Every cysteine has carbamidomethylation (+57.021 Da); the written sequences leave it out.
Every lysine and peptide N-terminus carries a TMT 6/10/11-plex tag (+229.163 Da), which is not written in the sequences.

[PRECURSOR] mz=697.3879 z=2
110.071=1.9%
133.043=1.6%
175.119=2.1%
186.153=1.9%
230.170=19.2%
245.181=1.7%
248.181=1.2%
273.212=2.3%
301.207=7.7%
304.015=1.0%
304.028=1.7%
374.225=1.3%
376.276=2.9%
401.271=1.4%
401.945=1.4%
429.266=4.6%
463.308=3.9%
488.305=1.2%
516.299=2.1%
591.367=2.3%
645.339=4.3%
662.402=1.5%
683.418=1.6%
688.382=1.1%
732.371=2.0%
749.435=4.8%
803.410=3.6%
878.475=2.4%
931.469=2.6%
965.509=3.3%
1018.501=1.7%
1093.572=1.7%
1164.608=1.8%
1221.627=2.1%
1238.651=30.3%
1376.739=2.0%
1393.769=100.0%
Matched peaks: 376.276 y1+, 463.308 y2+, 591.367 y3+, 662.402 y4+, 749.435 y5+, 878.475 y6+, 965.509 y7+, 1093.572 y8+, 301.207 b1+, 429.266 b2+, 516.299 b3+, 645.339 b4+, 732.371 b5+, 803.410 b6+, 931.469 b7+, 1018.501 b8+, 273.212 a1+, 401.271 a2+, 488.305 a3+, 688.382 p-H2O++, 1393.769 p+, 230.170 cleaved tag
What it could be:
  AQSESAQSK - 0.99
Modifications: only the fixed ones | Chemical formula: C52[13C]8H102N14[15N]2O21 | Monoisotopic mass: 1392.7615 Da | Error: -0.1 ppm | Share of listed intensity explained: 77% | Bond coverage: 8 of 8 | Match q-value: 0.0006 | Measured neutral mass: 1392.761 Da | Order taken from the database: none

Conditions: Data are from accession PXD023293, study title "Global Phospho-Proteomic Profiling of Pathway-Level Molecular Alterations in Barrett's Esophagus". The sample was sourced from Homo sapiens. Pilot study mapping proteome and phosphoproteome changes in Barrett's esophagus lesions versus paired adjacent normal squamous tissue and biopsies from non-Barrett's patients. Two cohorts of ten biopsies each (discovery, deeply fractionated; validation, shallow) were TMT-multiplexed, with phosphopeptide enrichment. The protein sample was treated with trypsin for digestion. What were the spectra measured on? Q Exactive HF-X. Fragment peaks have been charge-reduced to 1+ wherever their charge could be determined.